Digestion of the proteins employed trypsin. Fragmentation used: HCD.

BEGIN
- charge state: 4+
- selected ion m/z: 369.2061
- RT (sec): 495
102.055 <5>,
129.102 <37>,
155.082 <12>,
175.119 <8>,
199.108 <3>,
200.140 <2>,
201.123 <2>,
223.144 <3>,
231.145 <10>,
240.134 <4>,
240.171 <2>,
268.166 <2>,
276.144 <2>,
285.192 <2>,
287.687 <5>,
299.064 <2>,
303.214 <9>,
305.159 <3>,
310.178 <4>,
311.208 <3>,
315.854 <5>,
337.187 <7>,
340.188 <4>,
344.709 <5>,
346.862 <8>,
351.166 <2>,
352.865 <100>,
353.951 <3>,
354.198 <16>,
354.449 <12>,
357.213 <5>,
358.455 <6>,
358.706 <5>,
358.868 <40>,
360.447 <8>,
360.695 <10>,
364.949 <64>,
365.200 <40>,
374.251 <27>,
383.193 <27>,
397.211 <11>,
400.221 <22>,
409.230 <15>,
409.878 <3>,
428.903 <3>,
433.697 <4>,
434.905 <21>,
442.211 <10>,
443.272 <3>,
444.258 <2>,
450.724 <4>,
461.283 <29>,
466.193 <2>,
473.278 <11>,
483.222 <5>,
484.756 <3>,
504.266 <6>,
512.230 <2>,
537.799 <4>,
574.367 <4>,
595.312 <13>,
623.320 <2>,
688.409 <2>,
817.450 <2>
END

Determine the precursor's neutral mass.
The neutral mass is 1472.795 Da, from (m/z − 1.00728) × 4.

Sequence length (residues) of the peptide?
Residue count: 12.

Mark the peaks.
[(175.119, "y(1) +R"), (303.214, "y(2) +K"), (374.251, "y(3) +A"), (461.283, "y(4) +S"), (231.145, "y(4)^2"), (574.367, "y(5) +L"), (287.687, "y(5)^2"), (688.409, "y(6) +N"), (344.709, "y(6)^2"), (817.450, "y(7) +E"), (409.230, "y(7)^2"), (473.278, "y(8)^2 +K"), (315.854, "y(8)^3"), (537.799, "y(9)^2 +E"), (358.868, "y(9)^3"), (595.312, "y(10)^2 +D"), (397.211, "y(10)^3"), (434.905, "y(11)^3 +L"), (285.192, "b(2) +(carb)-KL"), (400.221, "b(3) +D"), (450.724, "b(7)^2"), (443.272, "y(4)-18"), (444.258, "y(4)-17"), (268.166, "b(2)-17"), (383.193, "b(3)-17"), (512.230, "b(4)-17"), (442.211, "b(7)-17^2"), (364.949, "precursor-17^4"), (200.140, "internal AK"), (201.123, "internal LS"), (102.055, "imm. E"), (365.200, "precursor-17^4 isotope")]

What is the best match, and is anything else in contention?
(carb)-KLDEKENLSAKR (near certain)

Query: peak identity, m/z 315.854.
Assignment for m/z 315.854: y(8)^3, i.e. the last 8 residues (KENLSAKR), charge 3+.

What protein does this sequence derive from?
SUMO-activating enzyme subunit 2 (UBA2, Q9UBT2), residues 613 to 624.